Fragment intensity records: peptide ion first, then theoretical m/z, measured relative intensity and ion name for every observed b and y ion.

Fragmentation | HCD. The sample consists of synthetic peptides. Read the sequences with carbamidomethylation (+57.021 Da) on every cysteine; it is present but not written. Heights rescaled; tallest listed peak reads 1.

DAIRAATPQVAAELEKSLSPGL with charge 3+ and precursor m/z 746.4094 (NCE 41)
132.102 [0.068] y1 / 187.071 [0.032] b2 /
189.123 [0.087] y2 / 286.176 [1.000] y3 /
300.155 [0.022] b3 / 350.193 [0.028] b7++ /
373.208 [0.185] y4 / 398.719 [0.025] b8++ /
456.257 [0.060] b4 / 462.749 [0.146] b9++ /
512.283 [0.242] b10++ / 547.801 [0.158] b11++ /
583.320 [0.053] b12++ / 598.331 [0.166] b6 /
699.378 [0.718] b7 / 701.419 [0.075] y7 /
830.462 [0.028] y8 / 876.468 [0.038] b17++ /
924.490 [0.641] b9 / 1023.558 [0.102] b10 /
1094.595 [0.076] b11 / 1165.632 [0.065] b12 /
1294.675 [0.123] b13 / 1407.759 [0.028] b14 /
1536.802 [0.030] b15

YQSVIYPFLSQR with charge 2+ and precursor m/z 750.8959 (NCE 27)
175.119 [0.027] y1 / 292.129 [0.988] b2 /
303.178 [0.020] y2 / 374.211 [0.025] y6++ /
379.161 [0.275] b3 / 390.210 [0.103] y3 /
455.743 [0.037] y7++ / 478.230 [0.126] b4 /
503.294 [0.035] y4 / 512.285 [0.005] y8++ /
561.819 [0.002] y9++ / 591.314 [0.072] b5 /
605.335 [0.002] y10++ / 650.362 [0.034] y5 /
669.364 [0.013] y11++ / 747.415 [1.000] y6 /
754.377 [0.028] b6 / 851.430 [0.002] b7 /
910.478 [0.915] y7 / 998.498 [0.003] b8 /
1023.562 [0.729] y8 / 1111.582 [0.005] b9 /
1122.631 [0.196] y9 / 1209.663 [0.890] y10 /
1337.721 [0.004] y11

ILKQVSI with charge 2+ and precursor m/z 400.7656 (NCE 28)
132.102 [0.423] y1 / 219.134 [0.408] y2 /
227.175 [0.228] b2 / 291.702 [0.015] b5++ /
318.202 [0.016] y3 / 335.218 [0.042] b6++ /
355.270 [0.039] b3 / 446.261 [0.110] y4 /
483.329 [0.167] b4 / 574.356 [1.000] y5 /
582.397 [0.125] b5 / 669.429 [0.148] b6 /
687.440 [0.478] y6

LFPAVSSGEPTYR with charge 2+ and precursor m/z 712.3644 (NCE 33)
175.119 [0.089] y1 / 261.160 [0.119] b2 /
338.182 [0.021] y2 / 358.213 [0.027] b3 /
429.250 [0.024] b4 / 439.230 [0.010] y3 /
448.709 [0.003] y8++ / 498.243 [0.009] y9++ /
528.318 [0.012] b5 / 533.762 [0.003] y10++ /
536.283 [0.376] y4 / 582.288 [0.275] y11++ /
655.822 [0.017] y12++ / 665.325 [0.045] y5 /
722.347 [0.229] y6 / 809.379 [0.320] y7 /
896.411 [1.000] y8 / 995.479 [0.508] y9 /
1066.516 [0.281] y10 / 1163.569 [0.357] y11 /
1310.638 [0.003] y12

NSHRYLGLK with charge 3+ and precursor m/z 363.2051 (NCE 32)
147.113 [1.000] y1 / 202.082 [0.037] b2 /
248.125 [0.033] b4++ / 260.197 [0.084] y2 /
317.218 [0.218] y3 / 329.656 [0.052] b5++ /
375.237 [0.112] y6++ / 414.709 [0.060] b7++ /
430.302 [0.063] y4 / 443.767 [0.197] y7++ /
487.283 [0.103] y8++ / 495.242 [0.064] b4 /
593.366 [0.042] y5 / 658.306 [0.026] b5 /
749.467 [0.046] y6 / 828.411 [0.125] b7

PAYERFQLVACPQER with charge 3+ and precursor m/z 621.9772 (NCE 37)
169.097 [0.213] b2 / 175.119 [0.240] y1 /
265.140 [0.018] y4++ / 304.162 [0.034] y2 /
309.156 [0.013] b5++ / 332.160 [0.011] b3 /
345.155 [0.017] y5++ / 446.719 [0.290] b7++ /
461.203 [0.011] b4 / 503.261 [0.101] b8++ /
529.273 [0.445] y4 / 617.304 [0.033] b5 /
689.304 [0.224] y5 / 702.364 [0.107] y11++ /
760.341 [0.632] y6 / 764.373 [0.038] b6 /
766.886 [0.092] y12++ / 848.417 [0.692] y13++ /
859.409 [0.241] y7 / 883.936 [1.000] y14++ /
892.431 [0.191] b7 / 972.493 [0.125] y8 /
1005.515 [0.172] b8 / 1100.552 [0.034] y9 /
1104.584 [0.041] b9 / 1175.621 [0.042] b10 /
1247.620 [0.065] y10

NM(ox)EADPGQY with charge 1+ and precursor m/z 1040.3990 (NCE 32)
262.086 [0.571] b2 / 310.140 [0.158] y2 /
367.161 [0.123] y3 / 391.128 [0.317] b3 /
462.165 [0.164] b4 / 464.214 [1.000] y4 /
577.192 [0.249] b5 / 579.241 [0.078] y5 /
731.266 [0.051] b7 / 859.325 [0.067] b8

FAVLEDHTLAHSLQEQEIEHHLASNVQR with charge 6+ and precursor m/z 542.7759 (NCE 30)
175.119 [0.228] y1 / 201.627 [0.067] y3++ /
219.113 [1.000] b2 / 303.178 [0.945] y2 /
318.181 [0.198] b3 / 402.246 [0.460] y3 /
441.223 [0.054] b12+++ / 462.754 [0.358] y8++ /
516.289 [0.325] y4 / 521.604 [0.080] b14+++ /
531.284 [0.344] y9++ / 595.805 [0.251] y10++ /
603.321 [0.548] y5 / 607.304 [0.049] b16+++ /
617.814 [0.069] b11++ / 644.329 [0.118] y16+++ /
652.347 [0.431] y11++ / 661.330 [0.113] b12++ /
673.340 [0.290] y17+++ / 674.358 [0.542] y6 /
716.868 [0.351] y12++ / 717.872 [0.168] b13++ /
780.400 [0.101] y20+++ / 781.902 [0.146] b14++ /
787.442 [0.350] y7 / 845.419 [0.124] y14++ /
846.423 [0.120] b15++ / 909.448 [0.106] y15++ /
924.501 [0.223] y8